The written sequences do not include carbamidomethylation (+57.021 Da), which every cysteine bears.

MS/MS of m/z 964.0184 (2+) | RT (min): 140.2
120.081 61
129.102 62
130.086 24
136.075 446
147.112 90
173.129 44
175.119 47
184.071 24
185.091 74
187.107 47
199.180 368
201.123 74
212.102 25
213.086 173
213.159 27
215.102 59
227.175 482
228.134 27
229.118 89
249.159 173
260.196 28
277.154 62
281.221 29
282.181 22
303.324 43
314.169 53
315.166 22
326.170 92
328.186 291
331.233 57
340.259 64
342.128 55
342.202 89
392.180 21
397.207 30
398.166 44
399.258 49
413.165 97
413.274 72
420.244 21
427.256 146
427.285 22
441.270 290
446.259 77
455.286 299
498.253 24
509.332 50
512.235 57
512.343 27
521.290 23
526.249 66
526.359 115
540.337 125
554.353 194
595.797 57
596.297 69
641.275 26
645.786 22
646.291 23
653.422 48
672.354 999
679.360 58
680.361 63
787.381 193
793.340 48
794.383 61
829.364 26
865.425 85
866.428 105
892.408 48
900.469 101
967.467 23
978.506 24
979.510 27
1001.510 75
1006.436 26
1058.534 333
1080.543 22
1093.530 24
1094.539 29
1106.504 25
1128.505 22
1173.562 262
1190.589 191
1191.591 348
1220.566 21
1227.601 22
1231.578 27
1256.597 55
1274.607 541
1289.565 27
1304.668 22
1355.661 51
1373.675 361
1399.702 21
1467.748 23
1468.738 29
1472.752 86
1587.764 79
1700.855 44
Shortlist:
1. LILN[+0.9840]VVTDGTLDPEDAIK, confident
Formula: C85H143N19O31; Calculated monoisotopic mass: 1926.0197 Da; Explained intensity: 69%; Bond coverage: 15 of 17; Residues whose order the peaks leave open: P13-E14
Interpreted peaks: y1-H2O (129.102); y1-NH3 (130.086); y1 (147.112); internal VT-CO (173.129); internal DP-CO (185.091); internal N[+0.9840]V-CO (187.107); a2 (199.180); internal VT (201.123); internal DP (213.086); internal N[+0.9840]V (215.102); b2 (227.175); internal LN[+0.9840] (229.118); y2 (260.196); internal N[+0.9840]VV (314.169); internal LDP (326.170); internal LN[+0.9840]V (328.186); y3 (331.233); b3 (340.259); internal DPE (342.128); internal ILN[+0.9840] (342.202); internal PEDA (413.165); internal LN[+0.9840]VV (427.256); internal ILN[+0.9840]V (441.270); y4 (446.259); b4 (455.286); internal PEDAI (526.249); a5 (526.359); b5 (554.353); b6 (653.422); y6 (672.354); y7 (787.381); y15++ (794.383); y8 (900.469); y9 (1001.510); y10 (1058.534); y11 (1173.562); y12-H2O (1256.597); y12 (1274.607); y13-H2O (1355.661); y13 (1373.675); y14 (1472.752); y15 (1587.764); y16 (1700.855)

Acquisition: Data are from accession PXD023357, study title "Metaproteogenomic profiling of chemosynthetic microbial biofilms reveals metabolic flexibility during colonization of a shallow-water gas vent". Sample conditions: organism: microbial mat metagenome (Epsilon- and Gammaproteobacteria); material: filamentous microbial biofilm; setting: shallow-water marine gas vent, about 3 m depth; extract: total protein, Laemmli buffer and urea, in-gel trypsin digest; method: label-free nanoLC-MS/MS, C18, Q Exactive HF, data-dependent acquisition. For digestion, trypsin was used.